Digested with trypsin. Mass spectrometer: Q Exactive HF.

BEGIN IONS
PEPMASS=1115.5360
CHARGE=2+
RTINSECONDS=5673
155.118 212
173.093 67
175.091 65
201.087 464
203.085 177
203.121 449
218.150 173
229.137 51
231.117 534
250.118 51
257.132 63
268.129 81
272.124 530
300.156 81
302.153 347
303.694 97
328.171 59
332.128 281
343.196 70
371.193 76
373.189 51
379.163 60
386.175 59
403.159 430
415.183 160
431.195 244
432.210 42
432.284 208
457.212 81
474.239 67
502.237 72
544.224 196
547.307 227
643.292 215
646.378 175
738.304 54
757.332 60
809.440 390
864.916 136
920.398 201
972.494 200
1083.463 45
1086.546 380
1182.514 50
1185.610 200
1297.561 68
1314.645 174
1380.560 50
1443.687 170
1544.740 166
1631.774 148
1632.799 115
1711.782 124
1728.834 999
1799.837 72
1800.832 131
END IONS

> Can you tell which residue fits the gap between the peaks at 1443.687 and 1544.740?
The difference is 101.053, which corresponds to threonine (T), residue mass 101.048.

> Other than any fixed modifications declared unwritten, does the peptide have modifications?
No modification to report.

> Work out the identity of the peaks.
218.15 → y(2) +AK
432.28 → y(4) +TI
547.31 → y(5) +D
646.38 → y(6) +V
809.44 → y(7) +Y
972.49 → y(8) +Y
1086.55 → y(9) +N
1185.61 → y(10) +V
1314.65 → y(11) +E
1443.69 → y(12) +E
1544.74 → y(13) +T
1631.77 → y(14) +S
1728.83 → y(15) +P
864.92 → y(15)++
1799.84 → y(16) +A
231.12 → b(2) +VM
302.15 → b(3) +A
431.20 → b(4) +E
502.24 → b(5) +A
1711.78 → y(15)-NH3
203.12 → a(2)
474.24 → a(5)
173.09 → AE-CO internal
175.09 → MA-CO internal
201.09 → AE internal
203.09 → MA internal
272.12 → AEA internal
332.13 → MAE internal
415.18 → PSTE internal
544.22 → PSTEE internal
643.29 → PSTEEV internal
1800.83 → y(16) isotope

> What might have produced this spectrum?
VMAEAPSTEEVNYYVDTIAK (secure)

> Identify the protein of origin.
Phosphoglucosamine mutase (glmM, Q8DTC6), residues 422 to 441.